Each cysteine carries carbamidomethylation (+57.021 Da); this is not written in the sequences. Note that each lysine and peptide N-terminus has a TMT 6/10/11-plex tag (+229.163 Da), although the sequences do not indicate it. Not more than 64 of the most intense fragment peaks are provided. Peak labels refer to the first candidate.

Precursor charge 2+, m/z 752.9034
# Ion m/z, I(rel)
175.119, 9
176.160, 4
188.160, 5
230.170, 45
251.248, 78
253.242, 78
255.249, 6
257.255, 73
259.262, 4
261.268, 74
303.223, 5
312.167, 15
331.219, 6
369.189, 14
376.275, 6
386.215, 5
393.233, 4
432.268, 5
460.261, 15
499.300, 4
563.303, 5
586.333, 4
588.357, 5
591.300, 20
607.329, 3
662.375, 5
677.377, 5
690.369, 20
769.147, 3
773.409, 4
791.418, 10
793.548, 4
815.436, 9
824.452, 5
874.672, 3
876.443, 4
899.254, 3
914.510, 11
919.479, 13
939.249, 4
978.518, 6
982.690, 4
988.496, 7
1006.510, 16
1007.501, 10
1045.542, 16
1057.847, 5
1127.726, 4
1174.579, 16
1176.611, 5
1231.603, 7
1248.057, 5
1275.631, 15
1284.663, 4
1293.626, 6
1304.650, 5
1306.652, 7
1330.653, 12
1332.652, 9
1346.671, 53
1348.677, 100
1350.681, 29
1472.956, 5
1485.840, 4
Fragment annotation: 175.119: y1; 230.170: cleaved tag; 303.223: a1; 312.167: y3-NH3; 331.219: b1; 369.189: y4-NH3; 386.215: y4; 432.268: a2; 460.261: b2; 499.300: y5; 563.303: a3; 586.333: y6; 591.300: b3; 662.375: a4; 690.369: b4; 773.409: b5-H2O; 791.418: b5; 815.436: y8; 914.510: y9; 919.479: b6; 978.518: a7; 988.496: b7-H2O; 1006.510: b7; 1045.542: y10; 1174.579: y11; 1176.611: b9
Proposed sequence: TEMVTQSLGPGR (99%)
Mods: only the fixed ones; Monoisotopic mass: 1503.7918 Da; Cleavages seen: 10 of 11; Residues the ladder does not order: P10-G11

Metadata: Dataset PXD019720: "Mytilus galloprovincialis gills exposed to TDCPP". Sample source (organism): Mytilus galloprovincialis. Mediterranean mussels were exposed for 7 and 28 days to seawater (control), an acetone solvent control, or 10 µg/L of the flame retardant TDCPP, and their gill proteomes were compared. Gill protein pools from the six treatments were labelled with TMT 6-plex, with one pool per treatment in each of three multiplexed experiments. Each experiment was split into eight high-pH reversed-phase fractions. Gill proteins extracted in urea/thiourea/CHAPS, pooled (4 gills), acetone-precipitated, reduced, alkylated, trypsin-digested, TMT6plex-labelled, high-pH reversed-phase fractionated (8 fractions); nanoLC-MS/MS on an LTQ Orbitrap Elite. Experimental condition: run type: fraction series; material: gills; mixed conditions: control, solvent control (acetone) and TDCPP 10 µg/L at 7 and 28 days; extract: high pH reversed-phase peptide fraction; fraction: fraction 5. The digestion used trypsin. Instrument: LTQ Orbitrap Elite.